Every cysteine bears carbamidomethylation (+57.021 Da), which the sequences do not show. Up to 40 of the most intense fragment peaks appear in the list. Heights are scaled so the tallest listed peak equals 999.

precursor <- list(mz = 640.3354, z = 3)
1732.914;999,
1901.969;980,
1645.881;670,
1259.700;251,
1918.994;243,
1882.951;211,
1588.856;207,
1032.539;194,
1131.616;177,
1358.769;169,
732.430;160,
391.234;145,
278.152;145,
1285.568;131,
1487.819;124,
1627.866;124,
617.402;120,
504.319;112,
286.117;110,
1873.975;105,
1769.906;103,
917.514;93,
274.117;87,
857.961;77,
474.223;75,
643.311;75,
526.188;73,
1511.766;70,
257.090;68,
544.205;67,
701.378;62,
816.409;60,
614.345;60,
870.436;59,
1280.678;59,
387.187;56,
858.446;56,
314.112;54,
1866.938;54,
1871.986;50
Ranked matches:
1. WSGTEVKVDGQDLLIMK (0.99)
Molecular formula: C85H139N21O27S | Precursor mass error: -1.4 ppm | Share of listed intensity explained: 65% | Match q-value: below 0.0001 | Protein's organism: Caulobacter vibrioides | Neutral mass: 1917.984 Da
Marked peaks:
274.117,b2
278.152,y2
387.187,internal GTEV
391.234,y3
504.319,y4
617.402,y5
732.430,y6
857.961,y16-H2O(2+)
858.446,y16-NH3(2+)
870.436,b8-NH3
917.514,y8
1032.539,y9
1131.616,y10
1259.700,y11
1285.568,b12-NH3
1358.769,y12
1487.819,y13
1588.856,y14
1627.866,y15-H2O
1645.881,y15
1732.914,y16
1918.994,p

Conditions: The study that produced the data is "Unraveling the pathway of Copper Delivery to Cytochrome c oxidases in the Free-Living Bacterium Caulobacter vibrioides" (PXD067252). Biological source: Caulobacter vibrioides NA1000. Recorded for this sample: strain: NA1000; material: whole cells. Peptides were produced with trypsin as the protease. The instrument used was timsTOF Pro.